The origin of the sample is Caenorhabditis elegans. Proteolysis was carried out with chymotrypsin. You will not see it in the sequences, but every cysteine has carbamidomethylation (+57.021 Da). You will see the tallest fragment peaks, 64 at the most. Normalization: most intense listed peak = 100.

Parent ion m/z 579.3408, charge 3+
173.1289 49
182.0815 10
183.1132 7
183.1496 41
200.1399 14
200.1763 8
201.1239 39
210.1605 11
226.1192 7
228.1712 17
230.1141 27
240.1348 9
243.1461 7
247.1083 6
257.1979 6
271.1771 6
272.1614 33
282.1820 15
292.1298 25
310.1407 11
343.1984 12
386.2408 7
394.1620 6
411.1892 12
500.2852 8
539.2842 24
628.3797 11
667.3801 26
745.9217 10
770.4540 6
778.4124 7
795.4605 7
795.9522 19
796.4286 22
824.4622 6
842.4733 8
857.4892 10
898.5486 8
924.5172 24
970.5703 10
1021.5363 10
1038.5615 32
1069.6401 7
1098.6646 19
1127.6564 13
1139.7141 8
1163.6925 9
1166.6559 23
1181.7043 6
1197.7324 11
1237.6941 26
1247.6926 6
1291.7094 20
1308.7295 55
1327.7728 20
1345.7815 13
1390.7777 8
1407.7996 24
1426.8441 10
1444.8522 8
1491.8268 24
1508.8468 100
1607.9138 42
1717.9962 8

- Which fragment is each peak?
  173.13,internal VT-CO
182.08,y1
183.11,internal VT-H2O
200.14,internal AK
200.18,a2
201.12,internal VT
210.16,b2-H2O
228.17,b2
230.11,internal TQ
243.15,internal KN
257.20,internal KK
271.18,internal AAK
272.16,internal TVA
292.13,y2-H2O
310.14,y2
343.20,internal TVAA
386.24,internal KEK
394.16,y3-NH3
411.19,y3
500.29,internal KNKE
539.28,y4
667.38,y5
745.92,y13-H2O++
778.41,y6-H2O
795.95,y14-NH3++
796.43,y6
924.52,y7
1021.54,y8-NH3
1038.56,y8
1069.64,b10
1166.66,y9
1197.73,b11
1237.69,y10
1291.71,y11-NH3
1308.73,y11
1390.78,y12-NH3
1407.80,y12
1491.83,y13-NH3
1508.85,y13
1607.91,y14

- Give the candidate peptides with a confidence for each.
  1. KVTVAAKNKEKKTQY (0.99)

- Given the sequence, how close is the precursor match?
  A theoretical m/z of 579.3403 puts the error at +0.8 ppm.

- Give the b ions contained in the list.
  b2, b10 and b11.

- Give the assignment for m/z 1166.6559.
  The m/z 1166.6559 peak is y9, meaning the last 9 residues (KNKEKKTQY), charge 1+.